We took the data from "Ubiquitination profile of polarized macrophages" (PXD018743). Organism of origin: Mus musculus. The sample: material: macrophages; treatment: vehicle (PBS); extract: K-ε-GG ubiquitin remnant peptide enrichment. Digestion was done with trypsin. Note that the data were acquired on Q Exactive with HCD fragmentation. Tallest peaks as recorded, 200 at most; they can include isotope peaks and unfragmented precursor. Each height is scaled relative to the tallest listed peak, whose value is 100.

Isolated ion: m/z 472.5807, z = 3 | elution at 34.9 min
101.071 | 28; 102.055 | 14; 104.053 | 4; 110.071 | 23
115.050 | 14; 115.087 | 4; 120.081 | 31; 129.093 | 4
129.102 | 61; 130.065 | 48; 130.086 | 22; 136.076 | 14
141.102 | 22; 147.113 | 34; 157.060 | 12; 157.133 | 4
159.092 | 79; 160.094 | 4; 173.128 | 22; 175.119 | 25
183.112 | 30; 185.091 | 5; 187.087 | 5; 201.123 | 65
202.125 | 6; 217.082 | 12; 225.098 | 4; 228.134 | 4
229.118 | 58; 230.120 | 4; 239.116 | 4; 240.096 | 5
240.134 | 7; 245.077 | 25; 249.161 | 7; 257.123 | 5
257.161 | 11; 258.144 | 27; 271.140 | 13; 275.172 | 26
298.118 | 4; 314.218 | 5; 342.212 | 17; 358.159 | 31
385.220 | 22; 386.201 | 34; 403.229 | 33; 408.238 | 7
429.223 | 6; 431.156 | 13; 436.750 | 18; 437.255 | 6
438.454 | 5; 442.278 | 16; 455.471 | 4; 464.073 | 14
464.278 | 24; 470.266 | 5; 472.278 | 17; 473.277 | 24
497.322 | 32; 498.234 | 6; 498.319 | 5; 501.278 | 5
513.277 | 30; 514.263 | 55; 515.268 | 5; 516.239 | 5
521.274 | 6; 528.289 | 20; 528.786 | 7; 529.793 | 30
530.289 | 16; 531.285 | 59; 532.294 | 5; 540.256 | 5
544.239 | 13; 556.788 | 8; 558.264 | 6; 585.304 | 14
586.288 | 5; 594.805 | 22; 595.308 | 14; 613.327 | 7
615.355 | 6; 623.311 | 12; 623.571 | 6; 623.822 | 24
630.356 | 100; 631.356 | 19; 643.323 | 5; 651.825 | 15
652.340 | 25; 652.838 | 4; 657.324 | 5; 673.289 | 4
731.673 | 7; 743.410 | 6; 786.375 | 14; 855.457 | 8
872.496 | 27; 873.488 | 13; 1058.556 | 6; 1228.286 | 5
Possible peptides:
  LDEWK[GG]VQQQK | 0.99
Precursor error: -0.1 ppm
Matched intensity: 62%
Cleavages seen: 9 of 9
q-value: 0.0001
Source protein: Signal transducer and activator of transcription 2 (Stat2, Q9WVL2)
Taxon: Mus musculus
Order taken from the database: none
Explained peaks: 147.113 = y1; 275.172 = y2; 403.229 = y3; 531.285 = y4; 630.356 = y5; 872.496 = y6; 436.750 = y6++; 529.793 = y7++; 651.825 = y9++; 229.118 = b2; 358.159 = b3; 544.239 = b4; 786.375 = b5; 129.102 = y1-H2O; 130.086 = y1-NH3; 257.161 = y2-H2O; 258.144 = y2-NH3; 385.220 = y3-H2O; 386.201 = y3-NH3; 513.277 = y4-H2O; 514.263 = y4-NH3; 613.327 = y5-NH3; 855.457 = y6-NH3; 521.274 = y7-NH3++; 585.304 = y8-H2O++; 201.123 = a2; 217.082 = internal DE-CO; 228.134 = internal VQ; 245.077 = internal DE; 257.123 = internal QQ; 314.218 = internal K[GG]V-CO; 342.212 = internal K[GG]V; 429.223 = internal WK[GG]; 431.156 = internal DEW; 528.289 = internal WK[GG]V; 540.256 = internal EWK[GG]-H2O; 558.264 = internal EWK[GG]; 673.289 = internal DEWK[GG]; 101.071 = Imm-Q; 102.055 = Imm-E; 159.092 = Imm-W; 160.094 = Imm-W isotope; 202.125 = a2 isotope; 230.120 = b2 isotope; 437.255 = y6++ isotope; 515.268 = y4-NH3 isotope; 532.294 = y4 isotope; 631.356 = y5 isotope